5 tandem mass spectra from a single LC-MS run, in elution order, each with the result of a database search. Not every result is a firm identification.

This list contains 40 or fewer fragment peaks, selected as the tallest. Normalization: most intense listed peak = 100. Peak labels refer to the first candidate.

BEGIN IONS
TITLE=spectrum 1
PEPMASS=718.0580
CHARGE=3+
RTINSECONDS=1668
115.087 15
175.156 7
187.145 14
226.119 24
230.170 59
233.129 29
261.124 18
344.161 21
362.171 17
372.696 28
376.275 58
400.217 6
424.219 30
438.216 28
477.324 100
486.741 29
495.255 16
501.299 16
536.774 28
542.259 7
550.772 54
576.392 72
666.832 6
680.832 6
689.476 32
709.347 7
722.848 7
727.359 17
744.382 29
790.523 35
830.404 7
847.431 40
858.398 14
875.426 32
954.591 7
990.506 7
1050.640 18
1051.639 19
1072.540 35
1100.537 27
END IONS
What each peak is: y1 at 376.275, y2 at 477.324, y3 at 576.392, y4 at 689.476, y5 at 790.523, y7 at 1050.640, b2 at 501.299, b4 at 744.382, b4²⁺ at 372.696, b5 at 875.426, b5²⁺ at 438.216, b6²⁺ at 486.741, b7 at 1100.537, b7²⁺ at 550.772, b9²⁺ at 680.832, b4-NH3 at 727.359, b5-NH3 at 858.398, b7-NH3²⁺ at 542.259, a5 at 847.431, a7 at 1072.540, internal PQ at 226.119, internal PY-CO at 233.129, internal PY at 261.124, internal PYT-H2O at 344.161, internal PYT at 362.171, whole tag at 230.170, y7 iso1 at 1051.639
Match: [TMT6plex]-RDENMPQPYTIVTK[TMT6plex] as its M+2 isotope 99%
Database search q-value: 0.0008 | Residues whose order the peaks leave open: R1-D2, E3-N4, P8-Y9

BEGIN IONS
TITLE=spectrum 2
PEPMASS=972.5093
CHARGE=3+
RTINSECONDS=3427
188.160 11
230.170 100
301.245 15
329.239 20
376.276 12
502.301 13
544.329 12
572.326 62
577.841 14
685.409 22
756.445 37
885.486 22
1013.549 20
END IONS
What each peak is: y1 at 376.276, y5²⁺ at 577.841, b1 at 329.239, b3 at 572.326, b4 at 685.409, b5 at 756.445, b6 at 885.486, b7 at 1013.549, a1 at 301.245, a3 at 544.329, whole tag at 230.170
Match: [TMT6plex]-VNEIAEQLESTNSDYEK[TMT6plex]EK[TMT6plex] as its M+2 isotope 70%; or [TMT6plex]-VNEIAEQLESTN[Deamidated]SDYEK[TMT6plex]EK[TMT6plex] as its M+1 isotope 20%
Deamidation and a 13C precursor both add about 1 Da.

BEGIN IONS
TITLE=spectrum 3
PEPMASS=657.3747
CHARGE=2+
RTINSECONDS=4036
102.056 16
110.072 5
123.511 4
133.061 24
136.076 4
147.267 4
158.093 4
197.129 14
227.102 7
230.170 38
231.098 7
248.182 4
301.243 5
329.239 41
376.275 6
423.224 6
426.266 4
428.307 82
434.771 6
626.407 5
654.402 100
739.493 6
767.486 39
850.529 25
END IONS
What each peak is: y1 at 133.061, b1 at 329.239, b2 at 428.307, b4 at 654.402, b5 at 767.486, b6-H2O at 850.529, a1 at 301.243, a4 at 626.407, a5 at 739.493, internal VP at 197.129, internal PE at 227.102, internal TE at 231.098, E immonium at 102.056, whole tag at 230.170
Match: [TMT6plex]-VVPELTEALN 99%
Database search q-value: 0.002 | Residues whose order the peaks leave open: P3-E4, T6-L9

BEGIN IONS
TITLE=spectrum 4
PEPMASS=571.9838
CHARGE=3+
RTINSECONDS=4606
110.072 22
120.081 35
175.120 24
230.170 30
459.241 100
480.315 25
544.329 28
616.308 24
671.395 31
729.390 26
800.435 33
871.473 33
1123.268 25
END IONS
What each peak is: y1 at 175.120, y5 at 616.308, y6 at 729.390, b2 at 459.241, b4 at 671.395, b5 at 800.435, b6 at 871.473, a3 at 544.329, whole tag at 230.170
Match: [TMT6plex]-DNIVEAIIQSPER as its M+1 isotope 99%
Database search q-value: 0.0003 | Residues whose order the peaks leave open: D1-N2, I3-V4, Q9-E12

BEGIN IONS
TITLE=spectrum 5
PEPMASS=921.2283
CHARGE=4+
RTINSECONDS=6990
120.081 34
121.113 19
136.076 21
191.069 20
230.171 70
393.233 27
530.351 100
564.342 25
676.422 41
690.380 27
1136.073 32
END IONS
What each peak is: y3 at 530.351, y4 at 690.380, b1 at 393.233, b4 at 676.422, F immonium at 120.081, Y immonium at 136.076, whole tag at 230.171
Match: [TMT6plex]-YLGIPGDK[TMT6plex]EFC[Carbamidomethyl]ITSDDLFSLPYC[Carbamidomethyl]PGK[TMT6plex] as its M+2 isotope 60%; or none of these 40%

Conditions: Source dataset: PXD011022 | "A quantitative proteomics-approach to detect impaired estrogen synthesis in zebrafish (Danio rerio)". The sample derives from Danio rerio. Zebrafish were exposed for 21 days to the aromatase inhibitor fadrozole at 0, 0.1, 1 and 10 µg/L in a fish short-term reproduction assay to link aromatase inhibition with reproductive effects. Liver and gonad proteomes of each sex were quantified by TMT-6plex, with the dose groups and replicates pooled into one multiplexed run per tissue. Protease for the digest: trypsin. The mass spectrometer used for acquisition was Q Exactive.